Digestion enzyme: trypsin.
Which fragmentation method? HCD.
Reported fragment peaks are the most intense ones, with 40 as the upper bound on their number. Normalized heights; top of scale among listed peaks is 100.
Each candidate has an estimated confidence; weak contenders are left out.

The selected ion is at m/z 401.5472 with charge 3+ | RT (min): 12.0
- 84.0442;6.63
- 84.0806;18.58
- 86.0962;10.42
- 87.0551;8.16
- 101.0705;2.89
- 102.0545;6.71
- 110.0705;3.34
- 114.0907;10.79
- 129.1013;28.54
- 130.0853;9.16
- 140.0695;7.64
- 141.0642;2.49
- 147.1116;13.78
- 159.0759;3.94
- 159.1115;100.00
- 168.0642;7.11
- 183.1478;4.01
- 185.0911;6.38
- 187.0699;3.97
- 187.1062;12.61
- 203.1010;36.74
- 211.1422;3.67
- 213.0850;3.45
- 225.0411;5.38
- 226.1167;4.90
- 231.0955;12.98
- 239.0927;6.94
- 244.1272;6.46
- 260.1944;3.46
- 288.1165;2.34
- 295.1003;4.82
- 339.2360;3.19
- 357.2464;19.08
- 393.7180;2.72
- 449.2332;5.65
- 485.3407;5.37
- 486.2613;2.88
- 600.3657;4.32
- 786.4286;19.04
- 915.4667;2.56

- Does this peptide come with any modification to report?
  Modifications to report: none.

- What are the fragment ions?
  84.0442 [imm. E-18] | 84.0806 [imm. K-17] | 86.0962 [imm. L/I] | 102.0545 [imm. E] | 129.1013 [y1-18] | 130.0853 [y1-17] | 147.1116 [y1] | 159.0759 [internal EG-28] | 159.1115 [a2] | 183.1478 [internal PL-28] | 187.0699 [internal EG] | 187.1062 [b2] | 203.1010 [internal TE-28] | 211.1422 [internal PL] | 213.0850 [internal TE-18] | 231.0955 [internal TE] | 244.1272 [internal DK] | 260.1944 [y2] | 288.1165 [internal TEG] | 339.2360 [y3-18] | 357.2464 [y3] | 393.7180 [y7^2+] | 449.2332 [y8-18^2+] | 485.3407 [y4] | 600.3657 [y5] | 786.4286 [y7] | 915.4667 [y8]

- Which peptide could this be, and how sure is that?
  1. SVTEGEDKPLK, 99%

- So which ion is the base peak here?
  m/z: 159.1115 | Ion: a2 | Description: the first 2 residues (SV), charge 1+, minus CO